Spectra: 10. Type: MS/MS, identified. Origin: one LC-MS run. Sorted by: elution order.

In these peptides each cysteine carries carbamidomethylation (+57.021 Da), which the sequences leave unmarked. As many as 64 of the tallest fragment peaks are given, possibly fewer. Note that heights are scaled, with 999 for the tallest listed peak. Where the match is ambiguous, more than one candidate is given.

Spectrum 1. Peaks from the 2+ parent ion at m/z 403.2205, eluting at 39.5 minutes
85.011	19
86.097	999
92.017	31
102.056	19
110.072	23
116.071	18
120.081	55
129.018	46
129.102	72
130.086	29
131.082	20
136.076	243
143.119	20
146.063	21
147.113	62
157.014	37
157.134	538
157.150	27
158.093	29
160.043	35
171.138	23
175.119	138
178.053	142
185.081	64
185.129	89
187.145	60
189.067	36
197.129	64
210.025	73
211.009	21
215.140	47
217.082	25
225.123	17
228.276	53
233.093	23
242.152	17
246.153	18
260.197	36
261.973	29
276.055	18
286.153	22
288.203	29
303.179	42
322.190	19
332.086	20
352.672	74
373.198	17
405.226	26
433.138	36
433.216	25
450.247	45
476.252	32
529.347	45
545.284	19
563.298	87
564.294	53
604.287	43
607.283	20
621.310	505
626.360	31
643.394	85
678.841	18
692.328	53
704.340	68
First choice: AIGNFGAR
Certainty: high, 99%
PTMs: none | Matched intensity: 55%
Peaks accounted for:
85.011	19	?
86.097	999	imm L/I
92.017	31	?
102.056	19	?
110.072	23	?
116.071	18	?
120.081	55	imm F
129.018	46	?
129.102	72	?
130.086	29	?
131.082	20	?
136.076	243	?
143.119	20	?
146.063	21	?
147.113	62	?
157.014	37	?
157.134	538	a2
157.150	27	?
158.093	29	y1-NH3
160.043	35	?
171.138	23	?
175.119	138	y1
178.053	142	?
185.081	64	?
185.129	89	b2
187.145	60	?
189.067	36	?
197.129	64	?
210.025	73	?
211.009	21	?
215.140	47	?
217.082	25	?
225.123	17	?
228.276	53	?
233.093	23	?
242.152	17	b3
246.153	18	y2
260.197	36	?
261.973	29	?
276.055	18	?
286.153	22	y3-NH3
288.203	29	?
303.179	42	y3
322.190	19	?
332.086	20	?
352.672	74	?
373.198	17	?
405.226	26	?
433.138	36	?
433.216	25	y4-NH3
450.247	45	y4
476.252	32	?
529.347	45	?
545.284	19	?
563.298	87	?
564.294	53	y5
604.287	43	y6-NH3
607.283	20	?
621.310	505	y6
626.360	31	?
643.394	85	?
678.841	18	?
692.328	53	?
704.340	68	?

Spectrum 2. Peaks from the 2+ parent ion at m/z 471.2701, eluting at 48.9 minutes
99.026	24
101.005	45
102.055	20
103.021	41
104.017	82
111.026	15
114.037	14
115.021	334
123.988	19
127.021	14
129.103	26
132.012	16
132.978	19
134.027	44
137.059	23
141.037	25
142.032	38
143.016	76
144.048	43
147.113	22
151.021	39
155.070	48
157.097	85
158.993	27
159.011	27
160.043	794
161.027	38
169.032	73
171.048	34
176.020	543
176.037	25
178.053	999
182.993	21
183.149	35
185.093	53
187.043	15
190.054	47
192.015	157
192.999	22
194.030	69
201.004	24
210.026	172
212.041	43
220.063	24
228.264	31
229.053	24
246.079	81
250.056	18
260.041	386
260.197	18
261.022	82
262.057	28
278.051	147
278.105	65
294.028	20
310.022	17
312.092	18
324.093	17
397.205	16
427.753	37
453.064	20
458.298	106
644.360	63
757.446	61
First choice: SPLADPTLK
Certainty: fairly high, 90%
PTMs: none | Matched intensity: 8%
Peaks accounted for:
99.026	24	?
101.005	45	?
102.055	20	?
103.021	41	?
104.017	82	?
111.026	15	?
114.037	14	?
115.021	334	?
123.988	19	?
127.021	14	?
129.103	26	y1-H2O
132.012	16	?
132.978	19	?
134.027	44	?
137.059	23	?
141.037	25	?
142.032	38	?
143.016	76	?
144.048	43	?
147.113	22	y1
151.021	39	?
155.070	48	?
157.097	85	a2
158.993	27	?
159.011	27	?
160.043	794	?
161.027	38	?
169.032	73	?
171.048	34	?
176.020	543	?
176.037	25	?
178.053	999	?
182.993	21	?
183.149	35	?
185.093	53	b2
187.043	15	?
190.054	47	?
192.015	157	?
192.999	22	?
194.030	69	?
201.004	24	?
210.026	172	?
212.041	43	?
220.063	24	?
228.264	31	?
229.053	24	?
246.079	81	?
250.056	18	?
260.041	386	?
260.197	18	y2
261.022	82	?
262.057	28	?
278.051	147	?
278.105	65	?
294.028	20	?
310.022	17	?
312.092	18	?
324.093	17	?
397.205	16	?
427.753	37	y8 2+
453.064	20	?
458.298	106	y4
644.360	63	y6
757.446	61	y7

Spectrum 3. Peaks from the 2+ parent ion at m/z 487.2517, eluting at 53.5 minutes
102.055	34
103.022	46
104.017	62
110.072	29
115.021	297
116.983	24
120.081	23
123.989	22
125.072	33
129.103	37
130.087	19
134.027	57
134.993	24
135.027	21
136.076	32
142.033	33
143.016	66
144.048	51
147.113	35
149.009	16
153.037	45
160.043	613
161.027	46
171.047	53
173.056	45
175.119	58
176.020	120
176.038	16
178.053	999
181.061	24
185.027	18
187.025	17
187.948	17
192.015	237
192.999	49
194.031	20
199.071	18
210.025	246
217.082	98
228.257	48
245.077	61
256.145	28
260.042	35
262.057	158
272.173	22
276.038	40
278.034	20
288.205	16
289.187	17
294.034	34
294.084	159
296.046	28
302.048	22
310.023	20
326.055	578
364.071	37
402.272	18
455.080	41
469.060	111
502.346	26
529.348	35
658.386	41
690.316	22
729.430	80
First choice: DEAEQLLR
Certainty: fairly high, 90%
PTMs: none | Matched intensity: 8%
Peaks accounted for:
102.055	34	imm E
103.022	46	?
104.017	62	?
110.072	29	?
115.021	297	?
116.983	24	?
120.081	23	?
123.989	22	?
125.072	33	?
129.103	37	?
130.087	19	?
134.027	57	?
134.993	24	?
135.027	21	?
136.076	32	?
142.033	33	?
143.016	66	?
144.048	51	?
147.113	35	?
149.009	16	?
153.037	45	?
160.043	613	?
161.027	46	?
171.047	53	?
173.056	45	?
175.119	58	y1
176.020	120	?
176.038	16	?
178.053	999	?
181.061	24	?
185.027	18	?
187.025	17	?
187.948	17	?
192.015	237	?
192.999	49	?
194.031	20	?
199.071	18	?
210.025	246	?
217.082	98	a2
228.257	48	?
245.077	61	b2
256.145	28	?
260.042	35	?
262.057	158	?
272.173	22	?
276.038	40	?
278.034	20	?
288.205	16	y2
289.187	17	?
294.034	34	?
294.084	159	?
296.046	28	?
302.048	22	?
310.023	20	?
326.055	578	?
364.071	37	?
402.272	18	?
455.080	41	?
469.060	111	?
502.346	26	?
529.348	35	y4
658.386	41	y5
690.316	22	?
729.430	80	y6

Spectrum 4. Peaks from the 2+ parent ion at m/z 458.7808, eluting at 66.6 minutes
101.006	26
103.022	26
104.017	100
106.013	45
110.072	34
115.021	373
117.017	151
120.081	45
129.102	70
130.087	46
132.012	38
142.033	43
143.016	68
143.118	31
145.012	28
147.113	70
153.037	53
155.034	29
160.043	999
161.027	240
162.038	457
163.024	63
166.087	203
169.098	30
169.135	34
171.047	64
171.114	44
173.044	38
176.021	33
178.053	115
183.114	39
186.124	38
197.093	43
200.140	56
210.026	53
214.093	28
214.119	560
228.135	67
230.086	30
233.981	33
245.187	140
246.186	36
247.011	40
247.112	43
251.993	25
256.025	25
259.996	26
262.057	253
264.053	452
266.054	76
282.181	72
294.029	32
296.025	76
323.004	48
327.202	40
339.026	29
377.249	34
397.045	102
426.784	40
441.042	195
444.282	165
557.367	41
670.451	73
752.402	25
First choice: VM(+15.99)ILPTVK
Certainty: fairly high, 90%
PTMs: oxidation on M2 | Matched intensity: 9% | Protein: 1-Cys peroxiredoxin (LOC112467686, A0A6J1RHI0)
Peaks accounted for:
101.006	26	?
103.022	26	?
104.017	100	?
106.013	45	?
110.072	34	?
115.021	373	?
117.017	151	?
120.081	45	?
129.102	70	y1-H2O
130.087	46	y1-NH3
132.012	38	?
142.033	43	?
143.016	68	?
143.118	31	?
145.012	28	?
147.113	70	y1
153.037	53	?
155.034	29	?
160.043	999	?
161.027	240	?
162.038	457	?
163.024	63	?
166.087	203	?
169.098	30	?
169.135	34	?
171.047	64	?
171.114	44	?
173.044	38	?
176.021	33	?
178.053	115	?
183.114	39	b2-CH4SO
186.124	38	?
197.093	43	?
200.140	56	?
210.026	53	?
214.093	28	?
214.119	560	?
228.135	67	?
230.086	30	?
233.981	33	?
245.187	140	?
246.186	36	?
247.011	40	?
247.112	43	b2
251.993	25	?
256.025	25	?
259.996	26	?
262.057	253	?
264.053	452	?
266.054	76	?
282.181	72	?
294.029	32	?
296.025	76	?
323.004	48	?
327.202	40	?
339.026	29	?
377.249	34	?
397.045	102	?
426.784	40	prec-CH4SO 2+
441.042	195	?
444.282	165	y4
557.367	41	y5
670.451	73	y6
752.402	25	?

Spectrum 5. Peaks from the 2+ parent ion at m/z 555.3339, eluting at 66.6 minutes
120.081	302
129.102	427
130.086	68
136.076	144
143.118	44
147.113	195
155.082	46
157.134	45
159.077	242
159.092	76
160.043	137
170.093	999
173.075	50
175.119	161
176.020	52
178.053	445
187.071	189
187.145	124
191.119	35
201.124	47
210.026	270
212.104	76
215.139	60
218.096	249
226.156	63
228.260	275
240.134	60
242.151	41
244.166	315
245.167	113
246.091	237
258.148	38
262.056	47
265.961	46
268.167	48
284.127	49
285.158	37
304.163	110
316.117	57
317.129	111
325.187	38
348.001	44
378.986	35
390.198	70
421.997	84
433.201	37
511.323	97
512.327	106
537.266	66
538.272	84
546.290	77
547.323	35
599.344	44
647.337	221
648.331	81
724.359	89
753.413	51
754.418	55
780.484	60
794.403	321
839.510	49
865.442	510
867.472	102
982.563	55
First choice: KEDLLPGLPK
Certainty: fairly high, 90%
PTMs: none | Matched intensity: 16%
Peaks accounted for:
120.081	302	?
129.102	427	y1-H2O
130.086	68	y1-NH3
136.076	144	?
143.118	44	?
147.113	195	y1
155.082	46	?
157.134	45	?
159.077	242	?
159.092	76	?
160.043	137	?
170.093	999	?
173.075	50	?
175.119	161	?
176.020	52	?
178.053	445	?
187.071	189	?
187.145	124	?
191.119	35	?
201.124	47	?
210.026	270	?
212.104	76	?
215.139	60	?
218.096	249	?
226.156	63	y2-H2O
228.260	275	?
240.134	60	b2-H2O
242.151	41	?
244.166	315	y2
245.167	113	?
246.091	237	?
258.148	38	b2
262.056	47	?
265.961	46	?
268.167	48	?
284.127	49	?
285.158	37	?
304.163	110	?
316.117	57	?
317.129	111	?
325.187	38	?
348.001	44	?
378.986	35	?
390.198	70	?
421.997	84	?
433.201	37	?
511.323	97	y5
512.327	106	?
537.266	66	?
538.272	84	?
546.290	77	?
547.323	35	?
599.344	44	b5
647.337	221	?
648.331	81	?
724.359	89	?
753.413	51	b7
754.418	55	?
780.484	60	?
794.403	321	?
839.510	49	?
865.442	510	?
867.472	102	?
982.563	55	?

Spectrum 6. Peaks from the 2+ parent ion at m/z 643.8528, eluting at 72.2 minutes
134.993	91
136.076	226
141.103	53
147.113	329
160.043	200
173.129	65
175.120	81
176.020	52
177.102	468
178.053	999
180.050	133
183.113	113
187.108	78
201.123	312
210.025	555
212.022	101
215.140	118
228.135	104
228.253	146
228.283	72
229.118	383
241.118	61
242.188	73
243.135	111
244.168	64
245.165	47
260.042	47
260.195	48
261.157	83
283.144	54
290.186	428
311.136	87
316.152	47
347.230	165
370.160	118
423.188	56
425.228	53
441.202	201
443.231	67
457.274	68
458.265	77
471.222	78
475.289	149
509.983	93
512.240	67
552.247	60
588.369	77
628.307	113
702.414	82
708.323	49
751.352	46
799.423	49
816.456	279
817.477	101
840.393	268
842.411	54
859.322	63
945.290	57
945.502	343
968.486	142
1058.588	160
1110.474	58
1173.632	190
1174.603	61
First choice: IDLENNIQSLK
Certainty: high, 99%
PTMs: none | Matched intensity: 29%
Peaks accounted for:
134.993	91	?
136.076	226	?
141.103	53	?
147.113	329	y1
160.043	200	?
173.129	65	?
175.120	81	?
176.020	52	?
177.102	468	?
178.053	999	?
180.050	133	?
183.113	113	?
187.108	78	?
201.123	312	a2
210.025	555	?
212.022	101	?
215.140	118	?
228.135	104	?
228.253	146	?
228.283	72	?
229.118	383	b2
241.118	61	?
242.188	73	y2-H2O
243.135	111	?
244.168	64	?
245.165	47	?
260.042	47	?
260.195	48	y2
261.157	83	?
283.144	54	?
290.186	428	?
311.136	87	?
316.152	47	?
347.230	165	y3
370.160	118	?
423.188	56	?
425.228	53	?
441.202	201	?
443.231	67	?
457.274	68	y4-H2O
458.265	77	y4-NH3
471.222	78	int. LENN
475.289	149	y4
509.983	93	?
512.240	67	?
552.247	60	?
588.369	77	y5
628.307	113	?
702.414	82	y6
708.323	49	?
751.352	46	?
799.423	49	y7-NH3
816.456	279	y7
817.477	101	?
840.393	268	?
842.411	54	?
859.322	63	?
945.290	57	?
945.502	343	y8
968.486	142	?
1058.588	160	y9
1110.474	58	?
1173.632	190	?
1174.603	61	?

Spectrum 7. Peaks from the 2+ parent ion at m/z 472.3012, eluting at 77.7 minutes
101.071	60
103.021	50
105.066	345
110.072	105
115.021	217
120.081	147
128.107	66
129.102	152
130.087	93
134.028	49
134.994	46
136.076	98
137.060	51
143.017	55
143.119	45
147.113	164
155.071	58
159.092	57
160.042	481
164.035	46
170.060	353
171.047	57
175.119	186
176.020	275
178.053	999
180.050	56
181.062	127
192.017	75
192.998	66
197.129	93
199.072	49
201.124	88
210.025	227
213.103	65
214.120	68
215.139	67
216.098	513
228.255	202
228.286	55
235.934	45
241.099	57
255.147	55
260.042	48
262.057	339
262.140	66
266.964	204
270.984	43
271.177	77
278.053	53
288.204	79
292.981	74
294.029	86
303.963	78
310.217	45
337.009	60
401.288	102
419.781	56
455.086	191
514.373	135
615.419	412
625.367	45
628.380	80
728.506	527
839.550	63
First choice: SQLTLIIR
Certainty: high, 99%
PTMs: none | Matched intensity: 24%
Peaks accounted for:
101.071	60	imm Q
103.021	50	?
105.066	345	?
110.072	105	?
115.021	217	?
120.081	147	?
128.107	66	?
129.102	152	?
130.087	93	?
134.028	49	?
134.994	46	?
136.076	98	?
137.060	51	?
143.017	55	?
143.119	45	?
147.113	164	?
155.071	58	?
159.092	57	?
160.042	481	?
164.035	46	?
170.060	353	?
171.047	57	?
175.119	186	y1
176.020	275	?
178.053	999	?
180.050	56	?
181.062	127	?
192.017	75	?
192.998	66	?
197.129	93	?
199.072	49	b2-NH3
201.124	88	?
210.025	227	?
213.103	65	?
214.120	68	?
215.139	67	?
216.098	513	b2
228.255	202	?
228.286	55	?
235.934	45	?
241.099	57	?
255.147	55	?
260.042	48	?
262.057	339	?
262.140	66	?
266.964	204	?
270.984	43	?
271.177	77	y2-NH3
278.053	53	?
288.204	79	y2
292.981	74	?
294.029	86	?
303.963	78	?
310.217	45	?
337.009	60	?
401.288	102	y3
419.781	56	y7-H2O 2+
455.086	191	?
514.373	135	y4
615.419	412	y5
625.367	45	?
628.380	80	?
728.506	527	y6
839.550	63	?

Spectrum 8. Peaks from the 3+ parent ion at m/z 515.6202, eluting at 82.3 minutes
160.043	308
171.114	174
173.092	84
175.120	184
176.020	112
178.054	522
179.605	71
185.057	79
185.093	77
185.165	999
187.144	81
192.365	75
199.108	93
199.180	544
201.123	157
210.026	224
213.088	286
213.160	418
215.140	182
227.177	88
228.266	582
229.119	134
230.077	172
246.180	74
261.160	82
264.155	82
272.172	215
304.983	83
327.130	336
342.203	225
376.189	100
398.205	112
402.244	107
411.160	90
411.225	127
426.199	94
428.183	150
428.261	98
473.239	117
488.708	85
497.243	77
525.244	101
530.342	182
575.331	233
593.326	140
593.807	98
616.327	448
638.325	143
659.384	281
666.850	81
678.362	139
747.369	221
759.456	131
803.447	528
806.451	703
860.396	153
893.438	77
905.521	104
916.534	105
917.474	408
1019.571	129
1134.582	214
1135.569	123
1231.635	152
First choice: VLTPDNVFENLRK
Certainty: high, 99%
PTMs: none | Matched intensity: 33% | Protein: alanine transaminase (LOC112461946, A0A6J1QML9)
Peaks accounted for:
160.043	308	?
171.114	174	?
173.092	84	?
175.120	184	?
176.020	112	?
178.054	522	?
179.605	71	?
185.057	79	?
185.093	77	?
185.165	999	a2
187.144	81	?
192.365	75	?
199.108	93	?
199.180	544	?
201.123	157	?
210.026	224	?
213.088	286	?
213.160	418	b2
215.140	182	?
227.177	88	?
228.266	582	?
229.119	134	?
230.077	172	?
246.180	74	?
261.160	82	?
264.155	82	?
272.172	215	?
304.983	83	?
327.130	336	int. PDN
342.203	225	?
376.189	100	int. VFE
398.205	112	?
402.244	107	?
411.160	90	?
411.225	127	?
426.199	94	int. PDNV
428.183	150	?
428.261	98	?
473.239	117	?
488.708	85	?
497.243	77	?
525.244	101	?
530.342	182	y4
575.331	233	?
593.326	140	?
593.807	98	?
616.327	448	y10 2+
638.325	143	?
659.384	281	y5
666.850	81	y11 2+
678.362	139	?
747.369	221	?
759.456	131	?
803.447	528	?
806.451	703	y6
860.396	153	?
893.438	77	?
905.521	104	y7
916.534	105	?
917.474	408	?
1019.571	129	y8
1134.582	214	y9
1135.569	123	?
1231.635	152	y10

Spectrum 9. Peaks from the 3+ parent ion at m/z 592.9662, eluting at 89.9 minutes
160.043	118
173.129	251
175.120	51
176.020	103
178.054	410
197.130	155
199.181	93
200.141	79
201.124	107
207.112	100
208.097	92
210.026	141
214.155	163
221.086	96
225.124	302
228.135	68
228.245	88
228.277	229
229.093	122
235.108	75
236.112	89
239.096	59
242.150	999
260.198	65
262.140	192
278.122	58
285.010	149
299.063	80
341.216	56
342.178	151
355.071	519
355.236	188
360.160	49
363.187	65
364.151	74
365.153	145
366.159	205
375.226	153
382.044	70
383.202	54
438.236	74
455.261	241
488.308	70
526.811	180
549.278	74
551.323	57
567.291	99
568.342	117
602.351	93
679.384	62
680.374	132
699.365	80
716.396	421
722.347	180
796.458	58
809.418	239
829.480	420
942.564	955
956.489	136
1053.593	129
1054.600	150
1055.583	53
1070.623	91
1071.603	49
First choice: RPEPSLEFVMEVTDK
Certainty: fairly high, 90%
PTMs: none | Matched intensity: 11%
Peaks accounted for:
160.043	118	?
173.129	251	?
175.120	51	?
176.020	103	?
178.054	410	?
197.130	155	?
199.181	93	?
200.141	79	?
201.124	107	?
207.112	100	?
208.097	92	?
210.026	141	?
214.155	163	?
221.086	96	?
225.124	302	?
228.135	68	?
228.245	88	?
228.277	229	?
229.093	122	?
235.108	75	?
236.112	89	?
239.096	59	?
242.150	999	?
260.198	65	?
262.140	192	y2
278.122	58	?
285.010	149	?
299.063	80	?
341.216	56	?
342.178	151	?
355.071	519	?
355.236	188	?
360.160	49	?
363.187	65	y3
364.151	74	?
365.153	145	?
366.159	205	?
375.226	153	?
382.044	70	?
383.202	54	b3
438.236	74	?
455.261	241	?
488.308	70	?
526.811	180	?
549.278	74	b5-H2O
551.323	57	?
567.291	99	b5
568.342	117	?
602.351	93	?
679.384	62	?
680.374	132	b6
699.365	80	?
716.396	421	?
722.347	180	y6
796.458	58	?
809.418	239	b7
829.480	420	?
942.564	955	?
956.489	136	b8
1053.593	129	?
1054.600	150	?
1055.583	53	?
1070.623	91	?
1071.603	49	?
Further peaks fit a co-eluting peptide: IQLINNLLDK (2+, m/z 592.36): 242.150 -> b2 | 355.236 -> b3 | 375.226 -> y3 | 488.308 -> y4 | 602.351 -> y5 | 716.396 -> y6 | 829.480 -> y7 | 942.564 -> y8 | 1070.623 -> y9

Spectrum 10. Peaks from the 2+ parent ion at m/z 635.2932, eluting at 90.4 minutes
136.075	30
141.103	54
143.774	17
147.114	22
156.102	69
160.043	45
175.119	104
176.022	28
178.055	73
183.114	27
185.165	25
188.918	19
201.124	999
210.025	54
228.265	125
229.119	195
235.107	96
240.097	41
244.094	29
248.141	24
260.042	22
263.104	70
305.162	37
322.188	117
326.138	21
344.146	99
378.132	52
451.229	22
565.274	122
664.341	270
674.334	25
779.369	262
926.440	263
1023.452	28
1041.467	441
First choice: DIDFDVNEFR
Certainty: high, 99%
PTMs: none | Matched intensity: 82%
Peaks accounted for:
136.075	30	?
141.103	54	?
143.774	17	?
147.114	22	?
156.102	69	?
160.043	45	?
175.119	104	y1
176.022	28	?
178.055	73	?
183.114	27	?
185.165	25	?
188.918	19	?
201.124	999	a2
210.025	54	?
228.265	125	?
229.119	195	b2
235.107	96	int. DF-CO
240.097	41	?
244.094	29	int. NE
248.141	24	?
260.042	22	?
263.104	70	int. DF
305.162	37	y2-NH3
322.188	117	y2
326.138	21	b3-H2O
344.146	99	b3
378.132	52	int. DFD
451.229	22	y3
565.274	122	y4
664.341	270	y5
674.334	25	?
779.369	262	y6
926.440	263	y7
1023.452	28	y8-H2O
1041.467	441	y8

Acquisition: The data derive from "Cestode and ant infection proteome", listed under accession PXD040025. The sample is from Temnothorax nylanderi. Haemolymph in ammonium bicarbonate, reduced (DTT), alkylated (iodoacetamide), LysC/trypsin digested, C18 StageTip; nanoLC 50 cm C18, 90 min gradient, Orbitrap Exploris 480 Top20 DDA with HCD. Cleavage enzyme: trypsin. Precursors were fragmented using HCD.